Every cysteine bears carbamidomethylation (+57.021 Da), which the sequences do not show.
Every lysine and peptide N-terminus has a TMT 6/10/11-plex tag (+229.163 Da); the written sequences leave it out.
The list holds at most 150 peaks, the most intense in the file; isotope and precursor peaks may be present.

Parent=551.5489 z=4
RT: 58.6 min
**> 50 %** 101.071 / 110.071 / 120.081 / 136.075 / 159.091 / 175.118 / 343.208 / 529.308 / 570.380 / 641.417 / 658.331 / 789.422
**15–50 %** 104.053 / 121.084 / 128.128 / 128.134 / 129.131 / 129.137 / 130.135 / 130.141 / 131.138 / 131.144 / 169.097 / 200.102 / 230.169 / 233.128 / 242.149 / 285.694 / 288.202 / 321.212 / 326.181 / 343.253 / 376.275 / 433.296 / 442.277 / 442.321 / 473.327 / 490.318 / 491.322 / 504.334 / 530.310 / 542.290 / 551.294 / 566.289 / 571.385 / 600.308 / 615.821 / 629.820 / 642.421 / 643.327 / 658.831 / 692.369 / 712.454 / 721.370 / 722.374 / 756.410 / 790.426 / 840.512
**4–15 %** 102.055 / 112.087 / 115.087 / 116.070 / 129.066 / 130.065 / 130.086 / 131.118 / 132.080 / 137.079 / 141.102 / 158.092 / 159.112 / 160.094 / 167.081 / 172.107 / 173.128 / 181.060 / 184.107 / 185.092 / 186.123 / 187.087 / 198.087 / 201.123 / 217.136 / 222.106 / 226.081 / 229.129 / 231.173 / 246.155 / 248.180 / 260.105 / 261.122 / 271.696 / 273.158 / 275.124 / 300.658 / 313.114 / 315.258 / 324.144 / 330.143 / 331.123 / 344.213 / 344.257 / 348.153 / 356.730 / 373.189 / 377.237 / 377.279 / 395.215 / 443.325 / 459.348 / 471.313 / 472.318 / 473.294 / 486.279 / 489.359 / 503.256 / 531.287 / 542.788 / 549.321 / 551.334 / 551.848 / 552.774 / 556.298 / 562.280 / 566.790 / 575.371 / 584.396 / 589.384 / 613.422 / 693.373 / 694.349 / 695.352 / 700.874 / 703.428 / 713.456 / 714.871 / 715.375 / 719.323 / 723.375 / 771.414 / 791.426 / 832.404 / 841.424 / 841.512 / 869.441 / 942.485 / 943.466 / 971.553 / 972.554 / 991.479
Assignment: LVQAAQMLQSDPYSVPAR (prob. 0.99)
Mods: only the fixed ones
Theoretical neutral mass: 2202.1670 Da
Error: -0.2 ppm
Bonds covered: 15 of 17
Organism: Homo sapiens
Observed mass: 2202.166 Da
Interpreted peaks:
101.071  imm(Q)
104.053  imm(M)
112.087  imm(R-NH3)
128.128  tag reporter
128.134  tag reporter
129.131  tag reporter
129.137  tag reporter
130.135  tag reporter
130.141  tag reporter
131.138  tag reporter
131.144  tag reporter
136.075  imm(Y)
137.079  imm(Y) isotope
158.092  y1-NH3
172.107  y3^2
175.118  y1
229.129  y2-NH3
230.169  intact tag
231.173  intact tag isotope
246.155  y2
313.114  int. QSD-H2O
315.258  a1
326.181  y3-NH3
330.143  int. PYS-H2O
331.123  int. QSD
343.208  y3
343.253  b1
344.213  y3 isotope
344.257  b1 isotope
348.153  int. PYS
373.189  int. QML
395.215  y7^2
442.277  y4
442.321  b2
443.325  b2 isotope
529.308  y5
530.310  y5 isotope
570.380  b3
571.385  b3 isotope
613.422  a4
641.417  b4
642.421  b4 isotope
692.369  y6
693.373  y6 isotope
712.454  b5
713.456  b5 isotope
771.414  y7-H2O
789.422  y7
790.426  y7 isotope
791.426  y7 2nd isotope
840.512  b6
841.512  b6 isotope
971.553  b7
972.554  b7 isotope
991.479  y9

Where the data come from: Sampled organism(s): Homo sapiens. Experimental condition: strain: A549; material: cells; time: 3 days after transfection; medium: DMEM with 10% fetal calf serum; mixed conditions: siControl and siKMT9alpha knock-down, 4 replicates each. The digestion used trypsin. Fragmentation by HCD; spectra measured on Q Exactive.